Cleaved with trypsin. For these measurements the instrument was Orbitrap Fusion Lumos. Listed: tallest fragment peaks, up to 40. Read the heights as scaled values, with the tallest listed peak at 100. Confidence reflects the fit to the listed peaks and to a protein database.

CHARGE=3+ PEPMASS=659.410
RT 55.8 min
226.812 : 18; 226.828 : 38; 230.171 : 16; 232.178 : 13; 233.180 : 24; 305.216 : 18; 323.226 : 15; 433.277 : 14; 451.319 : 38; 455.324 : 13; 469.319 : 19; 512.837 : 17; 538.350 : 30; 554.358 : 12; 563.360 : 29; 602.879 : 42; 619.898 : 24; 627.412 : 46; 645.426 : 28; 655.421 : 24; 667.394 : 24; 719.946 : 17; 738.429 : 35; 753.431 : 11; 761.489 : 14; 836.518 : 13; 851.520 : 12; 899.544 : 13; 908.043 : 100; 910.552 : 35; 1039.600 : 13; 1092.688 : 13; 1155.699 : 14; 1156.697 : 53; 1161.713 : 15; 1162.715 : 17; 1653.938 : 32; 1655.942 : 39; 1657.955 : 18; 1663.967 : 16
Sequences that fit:
1) [+304.2071]-K[+304.2071]SISTIAESK[+304.2071] - 99%
Modifications: a TMTpro tag on the N-terminus, a TMTpro tag on K1 and a TMTpro tag on K10; Elemental formula: C69[13C]21H157N15[15N]6O26; Monoisotopic mass: 1975.2135 Da; Measured neutral mass: 1975.208 Da
Labelled peaks:
| m/z | ion |
|---|---|
| 305.216 | tag ion |
| 451.319 | y1 |
| 469.319 | b3++ |
| 512.837 | b4++ |
| 538.350 | y2 |
| 554.358 | b5-H2O++ |
| 563.360 | b5++ |
| 619.898 | b6++ |
| 655.421 | b7++ |
| 667.394 | y3 |
| 719.946 | b8++ |
| 738.429 | y4 |
| 851.520 | y5 |
| 1039.600 | y7 |